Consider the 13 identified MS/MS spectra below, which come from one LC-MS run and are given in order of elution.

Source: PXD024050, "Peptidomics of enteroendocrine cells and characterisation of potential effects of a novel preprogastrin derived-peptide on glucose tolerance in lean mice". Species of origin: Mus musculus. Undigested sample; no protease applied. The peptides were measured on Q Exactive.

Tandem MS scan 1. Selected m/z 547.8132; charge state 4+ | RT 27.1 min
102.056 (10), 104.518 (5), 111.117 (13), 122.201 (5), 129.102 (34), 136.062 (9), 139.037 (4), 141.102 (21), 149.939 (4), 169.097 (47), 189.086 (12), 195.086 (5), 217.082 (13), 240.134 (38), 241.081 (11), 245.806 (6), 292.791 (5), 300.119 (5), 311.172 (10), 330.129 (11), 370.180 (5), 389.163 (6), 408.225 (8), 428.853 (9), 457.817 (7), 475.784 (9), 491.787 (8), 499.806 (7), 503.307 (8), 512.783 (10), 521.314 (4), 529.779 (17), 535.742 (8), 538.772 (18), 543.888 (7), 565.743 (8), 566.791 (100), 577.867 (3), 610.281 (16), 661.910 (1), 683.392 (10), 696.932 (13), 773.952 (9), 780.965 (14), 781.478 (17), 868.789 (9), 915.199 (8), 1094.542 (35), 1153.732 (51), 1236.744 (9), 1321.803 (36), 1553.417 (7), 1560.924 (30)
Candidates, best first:
- SETAPAAPAAPAPVEKTPVKKK - highly likely
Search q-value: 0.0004
Peak identities:
102.056 → E immonium
129.102 → y1-H2O
189.086 → a2
217.082 → b2
240.134 → internal-APA
300.119 → b3-H2O
389.163 → b4
610.281 → b7-H2O
696.932 → y13^2+
780.965 → y15^2+
1153.732 → y10
1321.803 → y12
1560.924 → y15

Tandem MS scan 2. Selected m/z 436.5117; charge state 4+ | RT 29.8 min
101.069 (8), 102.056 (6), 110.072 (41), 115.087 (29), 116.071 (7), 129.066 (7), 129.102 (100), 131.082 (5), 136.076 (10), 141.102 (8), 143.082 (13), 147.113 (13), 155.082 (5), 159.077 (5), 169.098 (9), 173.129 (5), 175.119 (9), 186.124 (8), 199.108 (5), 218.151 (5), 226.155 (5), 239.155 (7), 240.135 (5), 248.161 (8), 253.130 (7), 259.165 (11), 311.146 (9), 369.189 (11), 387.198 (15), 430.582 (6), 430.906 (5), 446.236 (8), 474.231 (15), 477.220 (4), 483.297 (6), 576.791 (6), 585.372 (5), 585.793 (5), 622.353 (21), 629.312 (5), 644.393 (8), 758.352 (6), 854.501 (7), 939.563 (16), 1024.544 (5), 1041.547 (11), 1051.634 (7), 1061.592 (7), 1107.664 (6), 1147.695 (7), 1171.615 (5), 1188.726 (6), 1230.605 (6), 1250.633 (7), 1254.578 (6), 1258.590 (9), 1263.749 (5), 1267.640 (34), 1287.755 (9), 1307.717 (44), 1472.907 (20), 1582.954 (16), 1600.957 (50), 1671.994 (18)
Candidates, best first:
- AAGAGKVTKSAQKAQKAK - highly likely
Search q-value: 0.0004
Peak identities:
115.087 → a2
129.102 → y1-H2O
143.082 → b2
147.113 → y1
218.151 → y2
253.130 → b4-H2O
644.393 → y12^2+
1188.726 → y11
1472.907 → y14
1582.954 → y16-H2O
1600.957 → y16
1671.994 → y17
Likely interfering peptide: RETSPEQRGSEVHTK/4 at m/z 435.97, with y2 248.161, b3 387.198, b4 474.231, y9 1041.547, y11 1267.640

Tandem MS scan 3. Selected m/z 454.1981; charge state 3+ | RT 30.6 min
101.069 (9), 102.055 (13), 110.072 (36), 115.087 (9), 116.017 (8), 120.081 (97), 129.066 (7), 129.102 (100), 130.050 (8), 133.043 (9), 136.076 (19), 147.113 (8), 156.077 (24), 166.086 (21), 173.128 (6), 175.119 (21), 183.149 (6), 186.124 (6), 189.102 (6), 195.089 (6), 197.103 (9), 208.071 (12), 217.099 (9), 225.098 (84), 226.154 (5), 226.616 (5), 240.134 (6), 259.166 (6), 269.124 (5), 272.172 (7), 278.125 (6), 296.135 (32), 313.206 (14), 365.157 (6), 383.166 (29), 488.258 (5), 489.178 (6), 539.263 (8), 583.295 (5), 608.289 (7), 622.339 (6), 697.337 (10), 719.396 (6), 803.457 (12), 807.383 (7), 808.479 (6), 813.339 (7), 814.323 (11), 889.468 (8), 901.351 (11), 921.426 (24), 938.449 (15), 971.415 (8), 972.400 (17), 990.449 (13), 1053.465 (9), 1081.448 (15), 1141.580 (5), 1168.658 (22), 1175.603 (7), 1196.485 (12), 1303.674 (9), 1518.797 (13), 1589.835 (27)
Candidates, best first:
- SHASPGNRGGC[Carbamidomethyl]NF - almost certain
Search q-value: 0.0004
Peak identities:
110.072 → H immonium
120.081 → F immonium
133.043 → C(cam) immonium
166.086 → y1
197.103 → a2
225.098 → b2
269.124 → b6^2+
278.125 → b3-H2O
296.135 → b3
365.157 → b4-H2O
383.166 → b4
807.383 → b8
921.426 → b10
1053.465 → a11
1081.448 → b11

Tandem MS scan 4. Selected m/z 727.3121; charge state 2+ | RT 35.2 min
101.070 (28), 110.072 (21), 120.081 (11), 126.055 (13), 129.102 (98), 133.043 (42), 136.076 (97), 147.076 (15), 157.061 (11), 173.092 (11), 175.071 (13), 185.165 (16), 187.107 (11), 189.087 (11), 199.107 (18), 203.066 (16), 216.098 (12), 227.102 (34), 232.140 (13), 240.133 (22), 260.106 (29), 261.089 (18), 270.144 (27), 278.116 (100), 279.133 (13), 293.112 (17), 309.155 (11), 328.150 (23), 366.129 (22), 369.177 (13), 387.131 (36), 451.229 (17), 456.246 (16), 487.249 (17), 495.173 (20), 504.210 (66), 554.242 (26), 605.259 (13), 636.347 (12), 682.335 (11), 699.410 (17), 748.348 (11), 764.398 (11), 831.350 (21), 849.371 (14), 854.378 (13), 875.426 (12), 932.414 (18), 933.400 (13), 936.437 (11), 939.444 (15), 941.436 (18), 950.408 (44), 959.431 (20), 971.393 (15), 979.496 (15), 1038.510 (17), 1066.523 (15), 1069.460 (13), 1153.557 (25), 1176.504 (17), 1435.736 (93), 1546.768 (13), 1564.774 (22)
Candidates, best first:
- SDYEKPETPEC[Carbamidomethyl]V - almost certain
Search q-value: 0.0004
Peak identities:
133.043 → C(cam) immonium
136.076 → Y immonium
175.071 → a2
203.066 → b2
260.106 → y2-H2O
278.116 → y2
328.150 → internal-PET
366.129 → b3
387.131 → internal-PEC[Carbamidomethyl]
456.246 → internal-KPET
495.173 → b4
504.210 → y4
554.242 → internal-PETPE
605.259 → y5
831.350 → y7
941.436 → y8-H2O
950.408 → b8
1176.504 → b10

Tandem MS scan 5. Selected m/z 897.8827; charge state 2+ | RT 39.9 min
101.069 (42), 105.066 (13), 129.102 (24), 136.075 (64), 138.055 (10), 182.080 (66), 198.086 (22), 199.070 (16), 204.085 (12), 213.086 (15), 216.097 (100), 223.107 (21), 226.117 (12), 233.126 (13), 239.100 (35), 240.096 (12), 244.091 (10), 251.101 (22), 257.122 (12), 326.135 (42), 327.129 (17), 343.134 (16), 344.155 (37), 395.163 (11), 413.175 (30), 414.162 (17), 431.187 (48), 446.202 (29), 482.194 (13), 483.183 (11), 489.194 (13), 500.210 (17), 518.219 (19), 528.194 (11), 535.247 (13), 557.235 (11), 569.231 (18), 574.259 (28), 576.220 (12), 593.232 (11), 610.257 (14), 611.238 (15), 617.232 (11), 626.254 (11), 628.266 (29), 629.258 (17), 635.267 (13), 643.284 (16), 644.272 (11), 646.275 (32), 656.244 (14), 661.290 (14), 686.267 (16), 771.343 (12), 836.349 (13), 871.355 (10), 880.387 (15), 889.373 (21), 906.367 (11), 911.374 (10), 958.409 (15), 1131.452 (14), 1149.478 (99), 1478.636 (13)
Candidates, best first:
- SQQSSQPYGQQSYSGY - almost certain
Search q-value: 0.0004
Peak identities:
101.069 → Q immonium
136.075 → Y immonium
182.080 → y1
198.086 → b2-H2O
199.070 → b2-NH3
216.097 → b2
223.107 → internal-SY-CO
226.117 → internal-QP
239.100 → y2
251.101 → internal-SY
257.122 → internal-QQ
326.135 → y3
327.129 → b3-NH3
344.155 → b3
413.175 → b4-H2O
414.162 → b4-NH3
431.187 → b4
446.202 → internal-QPYG
489.194 → y4
500.210 → b5-H2O
518.219 → b5
574.259 → internal-PYGQQ
576.220 → y5
628.266 → b6-H2O
629.258 → b6-NH3
646.275 → b6
661.290 → internal-PYGQQS
686.267 → y6-H2O
871.355 → y8-H2O
889.373 → y8
1149.478 → y10

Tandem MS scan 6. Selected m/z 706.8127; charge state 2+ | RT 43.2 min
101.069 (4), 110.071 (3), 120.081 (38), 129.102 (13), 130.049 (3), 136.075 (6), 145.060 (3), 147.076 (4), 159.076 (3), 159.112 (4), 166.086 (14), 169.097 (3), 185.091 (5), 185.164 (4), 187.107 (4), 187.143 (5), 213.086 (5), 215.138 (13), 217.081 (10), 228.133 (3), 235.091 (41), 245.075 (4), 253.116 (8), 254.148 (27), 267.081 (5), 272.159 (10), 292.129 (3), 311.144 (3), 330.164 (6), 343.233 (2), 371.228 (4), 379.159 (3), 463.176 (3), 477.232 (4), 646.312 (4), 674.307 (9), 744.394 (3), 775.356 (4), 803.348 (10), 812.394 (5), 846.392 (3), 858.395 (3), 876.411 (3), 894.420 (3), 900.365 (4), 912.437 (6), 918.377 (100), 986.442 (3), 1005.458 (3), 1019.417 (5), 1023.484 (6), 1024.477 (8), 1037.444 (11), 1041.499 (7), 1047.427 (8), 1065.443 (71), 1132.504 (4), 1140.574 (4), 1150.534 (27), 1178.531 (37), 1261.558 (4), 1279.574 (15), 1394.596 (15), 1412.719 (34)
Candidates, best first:
- SVRDSEEDFLTD - almost certain
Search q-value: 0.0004
Peak identities:
120.081 → F immonium
159.112 → a2
169.097 → b2-H2O
187.107 → b2
187.143 → internal-LT-CO
215.138 → internal-LT
217.081 → y2-H2O
235.091 → y2
245.075 → internal-ED
330.164 → y3-H2O
477.232 → y4-H2O
646.312 → a6
674.307 → b6
775.356 → a7
803.348 → b7
900.365 → b8-H2O
918.377 → b8
1037.444 → a9
1047.427 → b9-H2O
1065.443 → b9
1150.534 → a10
1178.531 → b10
1261.558 → b11-H2O
1279.574 → b11

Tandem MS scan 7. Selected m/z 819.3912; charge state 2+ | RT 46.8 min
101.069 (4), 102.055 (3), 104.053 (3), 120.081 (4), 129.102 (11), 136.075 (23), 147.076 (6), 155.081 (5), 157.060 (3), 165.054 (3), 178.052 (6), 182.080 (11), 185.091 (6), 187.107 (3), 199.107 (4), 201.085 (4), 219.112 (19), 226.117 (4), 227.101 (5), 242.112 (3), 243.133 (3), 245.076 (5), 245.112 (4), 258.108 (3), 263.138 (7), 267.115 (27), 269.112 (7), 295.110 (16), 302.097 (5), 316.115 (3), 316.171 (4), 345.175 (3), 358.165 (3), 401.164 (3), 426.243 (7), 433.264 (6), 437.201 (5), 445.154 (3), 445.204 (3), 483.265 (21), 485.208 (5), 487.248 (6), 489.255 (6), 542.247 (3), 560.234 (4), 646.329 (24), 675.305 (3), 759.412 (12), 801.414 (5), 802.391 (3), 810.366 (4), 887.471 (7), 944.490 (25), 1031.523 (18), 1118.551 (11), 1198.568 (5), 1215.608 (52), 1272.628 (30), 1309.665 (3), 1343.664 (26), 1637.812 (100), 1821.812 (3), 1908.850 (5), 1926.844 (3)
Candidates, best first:
- YMAGPSSGQIYGPGPR - almost certain
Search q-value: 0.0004
Peak identities:
101.069 → Q immonium
104.053 → M immonium
136.075 → Y immonium
155.081 → internal-GP
185.091 → internal-PS
226.117 → internal-AGP
242.112 → internal-GPS
267.115 → a2
295.110 → b2
426.243 → y4
483.265 → y5
646.329 → y6
759.412 → y7
887.471 → y8
944.490 → y9
1031.523 → y10
1118.551 → y11
1215.608 → y12
1272.628 → y13
1343.664 → y14

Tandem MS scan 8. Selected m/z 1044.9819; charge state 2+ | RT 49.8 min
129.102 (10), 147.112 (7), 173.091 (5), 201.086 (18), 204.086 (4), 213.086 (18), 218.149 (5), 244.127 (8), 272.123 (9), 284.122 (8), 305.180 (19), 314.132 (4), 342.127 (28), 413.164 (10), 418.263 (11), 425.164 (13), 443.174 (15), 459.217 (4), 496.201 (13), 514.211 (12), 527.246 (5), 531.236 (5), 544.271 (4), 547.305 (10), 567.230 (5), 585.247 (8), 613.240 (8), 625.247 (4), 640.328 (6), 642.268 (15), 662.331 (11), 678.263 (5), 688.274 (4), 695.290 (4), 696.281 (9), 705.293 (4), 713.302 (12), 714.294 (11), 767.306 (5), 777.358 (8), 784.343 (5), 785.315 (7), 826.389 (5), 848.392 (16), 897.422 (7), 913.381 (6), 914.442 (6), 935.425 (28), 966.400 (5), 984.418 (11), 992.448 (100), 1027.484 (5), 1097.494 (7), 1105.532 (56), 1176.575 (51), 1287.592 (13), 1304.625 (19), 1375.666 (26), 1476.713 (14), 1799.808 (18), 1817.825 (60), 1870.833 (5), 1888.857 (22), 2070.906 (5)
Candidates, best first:
- AEAPDETAQALGSADDELSAK - almost certain
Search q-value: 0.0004
Peak identities:
129.102 → y1-H2O
147.112 → y1
173.091 → a2
201.086 → b2
213.086 → internal-PD
218.149 → y2
244.127 → a3
272.123 → b3
284.122 → internal-APD
305.180 → y3
342.127 → internal-PDE
413.164 → internal-EAPD
418.263 → y4
443.174 → internal-PDET
514.211 → internal-PDETA
547.305 → y5
585.247 → a6
613.240 → b6
642.268 → internal-PDETAQ
662.331 → y6
696.281 → b7-H2O
714.294 → b7
777.358 → y7
848.392 → y8
913.381 → b9
935.425 → y9
966.400 → b10-H2O
984.418 → b10
992.448 → y10
1097.494 → b11
1105.532 → y11
1176.575 → y12
1287.592 → y13-NH3
1304.625 → y13
1375.666 → y14
1476.713 → y15
1799.808 → y18-H2O
1817.825 → y18
1888.857 → y19

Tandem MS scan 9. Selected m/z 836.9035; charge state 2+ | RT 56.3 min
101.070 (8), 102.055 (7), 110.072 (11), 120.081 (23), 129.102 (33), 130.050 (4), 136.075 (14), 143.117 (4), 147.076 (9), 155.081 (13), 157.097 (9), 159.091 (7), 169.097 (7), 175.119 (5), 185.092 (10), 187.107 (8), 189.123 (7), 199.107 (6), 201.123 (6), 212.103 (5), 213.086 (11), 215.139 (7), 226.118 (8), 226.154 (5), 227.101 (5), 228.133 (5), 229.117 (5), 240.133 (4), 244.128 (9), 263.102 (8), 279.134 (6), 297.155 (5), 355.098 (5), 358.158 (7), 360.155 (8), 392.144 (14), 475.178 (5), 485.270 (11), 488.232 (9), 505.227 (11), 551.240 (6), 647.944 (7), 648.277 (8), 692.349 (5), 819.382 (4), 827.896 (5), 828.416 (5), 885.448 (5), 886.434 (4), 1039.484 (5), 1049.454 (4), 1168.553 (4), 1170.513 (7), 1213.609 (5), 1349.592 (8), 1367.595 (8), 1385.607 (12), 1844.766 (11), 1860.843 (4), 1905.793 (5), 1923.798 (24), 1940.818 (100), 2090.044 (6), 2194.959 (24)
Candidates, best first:
- VGSSSSSFRGSMGTGVGL - highly likely
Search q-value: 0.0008
Peak identities:
120.081 → F immonium
129.102 → a2
157.097 → b2
189.123 → y2
226.118 → b3-H2O
244.128 → b3
485.270 → y6-H2O
505.227 → b6
827.896 → precursor-H2O^2+
1039.484 → b11
1170.513 → b12
1367.595 → b15-H2O
1385.607 → b15

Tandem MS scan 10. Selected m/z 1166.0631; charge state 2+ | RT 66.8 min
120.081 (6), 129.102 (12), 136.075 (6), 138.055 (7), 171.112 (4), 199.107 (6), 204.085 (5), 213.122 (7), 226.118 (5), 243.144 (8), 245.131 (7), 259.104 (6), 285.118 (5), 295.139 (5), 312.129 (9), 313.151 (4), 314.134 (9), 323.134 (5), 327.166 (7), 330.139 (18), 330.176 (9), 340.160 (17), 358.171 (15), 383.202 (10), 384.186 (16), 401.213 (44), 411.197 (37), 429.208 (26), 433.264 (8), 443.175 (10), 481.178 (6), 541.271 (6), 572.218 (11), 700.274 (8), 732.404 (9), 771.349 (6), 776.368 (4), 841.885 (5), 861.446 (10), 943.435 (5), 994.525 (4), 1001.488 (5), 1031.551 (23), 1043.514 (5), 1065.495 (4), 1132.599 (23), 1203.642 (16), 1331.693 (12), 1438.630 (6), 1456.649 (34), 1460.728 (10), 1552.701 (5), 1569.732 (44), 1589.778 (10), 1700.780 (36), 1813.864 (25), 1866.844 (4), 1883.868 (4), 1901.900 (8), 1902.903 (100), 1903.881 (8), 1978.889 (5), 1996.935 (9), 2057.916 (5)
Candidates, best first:
- ASGGGVPTDEEQATGLEREIMIA - highly likely
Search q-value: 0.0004
Peak identities:
259.104 → internal-SGGG
312.129 → b5-H2O
314.134 → internal-PTD
330.139 → b5
358.171 → internal-QATG
401.213 → a6
411.197 → b6-H2O
429.208 → b6
443.175 → internal-PTDE
572.218 → internal-PTDEE
700.274 → internal-PTDEEQ
732.404 → y6
861.446 → y7
943.435 → y17-NH3^2+
1001.488 → y18^2+
1031.551 → y9
1132.599 → y10
1203.642 → y11
1331.693 → y12
1460.728 → y13
1589.778 → y14
1866.844 → b19-H2O
1902.903 → y17

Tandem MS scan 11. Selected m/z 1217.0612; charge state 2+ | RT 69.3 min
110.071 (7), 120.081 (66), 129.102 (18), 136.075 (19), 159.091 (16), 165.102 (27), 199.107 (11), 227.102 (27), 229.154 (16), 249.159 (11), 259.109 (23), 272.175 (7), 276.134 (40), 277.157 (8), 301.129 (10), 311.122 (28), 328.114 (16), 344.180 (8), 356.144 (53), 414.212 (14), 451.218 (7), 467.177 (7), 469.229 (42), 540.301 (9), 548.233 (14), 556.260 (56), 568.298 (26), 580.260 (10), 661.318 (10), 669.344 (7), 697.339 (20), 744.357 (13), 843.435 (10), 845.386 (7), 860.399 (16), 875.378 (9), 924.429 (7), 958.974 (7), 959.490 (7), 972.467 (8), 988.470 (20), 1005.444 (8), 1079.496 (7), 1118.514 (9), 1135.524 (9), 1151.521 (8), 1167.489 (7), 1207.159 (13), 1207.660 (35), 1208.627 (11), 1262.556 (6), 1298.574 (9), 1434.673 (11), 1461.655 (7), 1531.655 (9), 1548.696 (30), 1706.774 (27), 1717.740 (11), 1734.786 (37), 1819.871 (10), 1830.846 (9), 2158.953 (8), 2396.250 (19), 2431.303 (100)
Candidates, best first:
- FQPEELVEYKSC[Carbamidomethyl]AQNWIYE - highly likely
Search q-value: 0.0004
Peak identities:
120.081 → F immonium
136.075 → Y immonium
159.091 → W immonium
259.109 → b2-NH3
276.134 → b2
311.122 → y2
356.144 → internal-PEE
414.212 → internal-NWI
469.229 → internal-PEEL
568.298 → internal-PEELV
697.339 → internal-PEELVE
744.357 → b6
843.435 → b7
845.386 → y13^2+
972.467 → b8
1005.444 → b16^2+
1079.496 → y17^2+
1118.514 → b9-NH3
1135.524 → b9
1298.574 → y10
1461.655 → y11

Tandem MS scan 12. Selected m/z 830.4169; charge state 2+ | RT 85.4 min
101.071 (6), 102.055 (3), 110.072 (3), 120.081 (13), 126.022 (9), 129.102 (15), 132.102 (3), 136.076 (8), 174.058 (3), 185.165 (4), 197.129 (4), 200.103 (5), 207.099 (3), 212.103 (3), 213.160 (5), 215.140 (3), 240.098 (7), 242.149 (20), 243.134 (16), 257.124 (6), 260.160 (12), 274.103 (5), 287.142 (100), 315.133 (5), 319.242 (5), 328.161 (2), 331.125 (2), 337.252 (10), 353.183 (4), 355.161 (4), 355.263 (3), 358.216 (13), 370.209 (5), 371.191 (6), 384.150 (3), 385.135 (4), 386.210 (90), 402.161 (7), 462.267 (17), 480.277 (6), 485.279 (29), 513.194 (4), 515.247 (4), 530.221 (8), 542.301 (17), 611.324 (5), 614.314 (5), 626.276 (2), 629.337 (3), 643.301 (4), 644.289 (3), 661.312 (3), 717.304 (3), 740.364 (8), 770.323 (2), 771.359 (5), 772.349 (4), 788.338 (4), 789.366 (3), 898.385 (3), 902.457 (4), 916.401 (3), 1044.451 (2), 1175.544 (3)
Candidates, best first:
- [Acetyl]-MLVVGSELQSDAQQL - almost certain
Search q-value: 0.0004
Peak identities:
101.071 → Q immonium
102.055 → E immonium
132.102 → y1
174.058 → b1
185.165 → internal-LV-CO
200.103 → internal-AQ
213.160 → internal-LV
242.149 → y2-H2O
243.134 → y2-NH3
257.124 → internal-QQ
260.160 → y2
274.103 → internal-GSE
287.142 → b2
328.161 → internal-AQQ
331.125 → internal-QSD
358.216 → a3
370.209 → y3-H2O
371.191 → y3-NH3
386.210 → b3
402.161 → internal-QSDA
485.279 → b4
542.301 → b5
611.324 → b6-H2O
629.337 → b6
643.301 → y6-H2O
644.289 → y6-NH3
661.312 → y6
740.364 → b7-H2O
771.359 → y7-H2O
772.349 → y7-NH3
789.366 → y7
902.457 → y8
1175.544 → y11

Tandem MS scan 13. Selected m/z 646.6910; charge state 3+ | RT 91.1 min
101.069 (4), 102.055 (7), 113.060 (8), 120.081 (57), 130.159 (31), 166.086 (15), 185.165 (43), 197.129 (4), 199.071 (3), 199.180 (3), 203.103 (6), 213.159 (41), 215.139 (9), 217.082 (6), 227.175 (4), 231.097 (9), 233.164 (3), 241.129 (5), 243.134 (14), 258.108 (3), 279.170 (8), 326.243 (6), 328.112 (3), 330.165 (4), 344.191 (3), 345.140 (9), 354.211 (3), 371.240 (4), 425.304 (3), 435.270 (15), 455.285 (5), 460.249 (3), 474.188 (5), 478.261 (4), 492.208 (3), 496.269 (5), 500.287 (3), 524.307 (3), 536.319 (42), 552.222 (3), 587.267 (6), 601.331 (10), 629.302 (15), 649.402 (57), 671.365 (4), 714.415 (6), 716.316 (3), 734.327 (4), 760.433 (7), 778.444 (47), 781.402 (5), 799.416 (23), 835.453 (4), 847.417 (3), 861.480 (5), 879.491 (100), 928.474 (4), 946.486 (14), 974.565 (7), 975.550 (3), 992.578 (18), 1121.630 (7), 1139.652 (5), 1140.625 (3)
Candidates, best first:
- VLLESEQFLTELTRLF - almost certain
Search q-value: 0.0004
Peak identities:
102.055 → E immonium
120.081 → F immonium
166.086 → y1
185.165 → a2
197.129 → internal-LT-H2O
199.071 → internal-ES-H2O
199.180 → internal-LL-CO
203.103 → internal-TE-CO
213.159 → b2
215.139 → internal-LT
217.082 → internal-ES
227.175 → internal-LL
231.097 → internal-TE
243.134 → internal-LE
258.108 → internal-EQ
279.170 → y2
326.243 → b3
330.165 → internal-LES
345.140 → internal-SEQ
371.240 → internal-LTR
435.270 → y3
455.285 → b4
492.208 → internal-SEQF
524.307 → b5-H2O
536.319 → y4
649.402 → y5
671.365 → b6
760.433 → y6-H2O
778.444 → y6
781.402 → b7-H2O
799.416 → b7
861.480 → y7-H2O
879.491 → y7
928.474 → b8-H2O
946.486 → b8
974.565 → y8-H2O
975.550 → y8-NH3
992.578 → y8
1121.630 → y9-H2O
1139.652 → y9